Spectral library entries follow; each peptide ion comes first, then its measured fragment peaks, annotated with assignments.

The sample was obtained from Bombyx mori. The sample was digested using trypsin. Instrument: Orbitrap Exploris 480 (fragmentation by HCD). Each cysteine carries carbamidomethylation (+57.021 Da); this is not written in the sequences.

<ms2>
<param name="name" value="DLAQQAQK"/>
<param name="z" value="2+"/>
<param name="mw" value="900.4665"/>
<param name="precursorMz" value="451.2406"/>
<productMz>101.07 102.06 110.07 120.08 129.10 130.09 136.08 141.10 147.11 156.10 175.12 183.08 183.11 200.10 201.12 223.08 229.12 240.13 255.11 257.16 258.15 275.17 311.13 328.16 341.64 346.21 377.98 387.20 399.20 430.28 456.26 457.24 474.27 584.31 585.30 602.31 656.34 658.39 673.36 772.44</productMz>
<rel_int>76 42 79 27 177 64 50 35 108 28 145 29 67 100 999 39 233 31 25 37 61 54 38 87 28 77 26 40 48 24 40 79 88 46 101 127 59 29 366 53</rel_int>
<ion>"immonium Q" "" "" "" "y1-H2O" "y1-NH3" "" "" "y1" "" "" "" "" "internal AQ" "a2" "" "b2" "" "" "y2-H2O" "y2-NH3" "y2" "" "internal AQQ" "" "y3" "" "" "internal AQQA" "" "y4-H2O" "y4-NH3" "y4" "" "y5-NH3" "" "y6-NH3" "" "y6" ""</ion>
</ms2>
Certainty: high

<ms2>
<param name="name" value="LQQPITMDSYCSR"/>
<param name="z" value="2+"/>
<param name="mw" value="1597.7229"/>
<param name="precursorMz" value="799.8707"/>
<productMz>169.10 175.12 183.15 208.11 211.14 214.16 215.14 225.12 239.11 240.10 242.15 244.17 257.13 259.18 262.15 294.18 305.11 312.19 339.20 353.18 370.21 405.22 423.23 557.24 585.24 615.26 670.30 672.28 743.36 777.90 778.40 782.37 787.31 918.35 1019.39 1132.48 1212.52 1229.53 1340.57 1357.59</productMz>
<rel_int>33 137 114 39 67 36 36 149 52 41 602 115 89 41 33 46 44 41 41 61 140 44 39 39 36 34 249 269 43 48 52 66 174 180 307 103 37 999 119 151</rel_int>
<ion>"" "y1" "internal PI-CO" "" "internal PI" "a2" "internal IT" "b2-NH3" "" "" "b2" "" "internal QQ" "" "y2" "internal PIT-H2O" "" "internal PIT" "internal QPI" "b3-NH3" "b3" "" "" "" "y4" "" "y11-H2O++" "y5" "" "" "" "" "y6" "y7" "y8" "y9" "" "y10" "y11-NH3" "y11"</ion>
</ms2>
Certainty: high

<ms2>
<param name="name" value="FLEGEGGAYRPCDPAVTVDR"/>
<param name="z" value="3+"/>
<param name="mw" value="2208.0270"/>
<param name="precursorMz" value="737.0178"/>
<productMz>159.09 175.12 185.17 187.07 215.14 233.17 243.13 244.11 260.20 261.16 315.15 317.22 357.19 405.22 421.19 428.23 478.21 490.26 503.30 563.30 574.34 591.30 709.34 719.39 724.86 757.42 788.88 817.39 820.35 877.37 881.92 910.43 965.94 974.95 997.50 1031.49 1063.43 1129.53 1174.47 1192.47</productMz>
<rel_int>230 324 88 56 72 999 71 97 107 351 48 348 58 89 57 48 611 56 536 213 103 139 53 101 69 719 99 499 50 98 123 688 131 802 63 91 157 110 51 248</rel_int>
<ion>"" "y1" "" "internal EG" "internal LE-CO" "a2" "internal LE" "" "" "b2" "" "" "" "" "" "" "" "y4" "" "" "" "" "" "" "y12++" "y7" "y14++" "y15++" "" "" "y16++" "y17++" "y18-H2O++" "y18++" "" "y19++" "" "y10" "" ""</ion>
</ms2>
Certainty: high

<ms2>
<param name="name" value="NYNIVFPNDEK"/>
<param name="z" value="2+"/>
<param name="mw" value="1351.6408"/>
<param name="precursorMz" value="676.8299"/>
<productMz>147.11 175.12 176.11 177.10 188.10 200.14 203.12 216.10 221.13 228.13 249.12 250.12 261.09 262.12 278.11 310.18 327.13 345.16 363.17 391.19 392.16 421.21 433.14 439.22 456.17 505.24 602.28 613.37 627.28 742.31 749.35 778.27 848.42 889.38 961.50 990.43 1075.54 1086.47 1087.44 1104.47</productMz>
<rel_int>90 28 54 44 38 28 25 72 999 32 158 130 47 45 146 147 34 31 41 30 76 62 28 48 30 30 205 93 180 141 111 29 75 143 28 108 41 38 93 194</rel_int>
<ion>"y1" "" "" "" "" "" "" "" "" "" "" "a2" "b2-NH3" "" "b2" "" "internal PND" "" "" "y3" "b3" "" "" "" "internal PNDE" "b4" "y5" "" "" "" "y6" "" "" "" "y8" "" "y9" "" "" ""</ion>
</ms2>
Certainty: high

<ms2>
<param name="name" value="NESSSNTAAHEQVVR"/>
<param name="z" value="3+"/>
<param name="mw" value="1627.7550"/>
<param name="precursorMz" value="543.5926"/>
<productMz>157.06 171.08 175.12 181.06 185.06 186.12 199.07 202.08 216.10 226.08 227.07 244.09 244.17 274.19 315.13 384.21 419.73 455.25 501.32 505.78 509.24 526.26 527.24 534.76 535.26 554.28 562.79 597.80 606.31 630.36 649.83 659.38 684.83 693.34 767.42 772.47 838.46 900.53 909.49 1010.53</productMz>
<rel_int>265 258 664 220 189 170 428 131 999 445 156 768 375 148 168 438 173 233 285 289 169 328 134 138 245 224 234 186 337 586 330 142 165 504 834 380 809 270 553 265</rel_int>
<ion>"" "" "y1" "" "" "" "" "internal SN" "a2" "b2-H2O" "b2-NH3" "b2" "" "y2" "" "y6++" "y7++" "y8++" "y4" "y9++" "" "" "" "" "" "y10-NH3++" "y10++" "y11-NH3++" "y11++" "y5" "y12++" "" "y13-NH3++" "y13++" "y6" "" "y7" "" "y8" "y9"</ion>
</ms2>
Certainty: high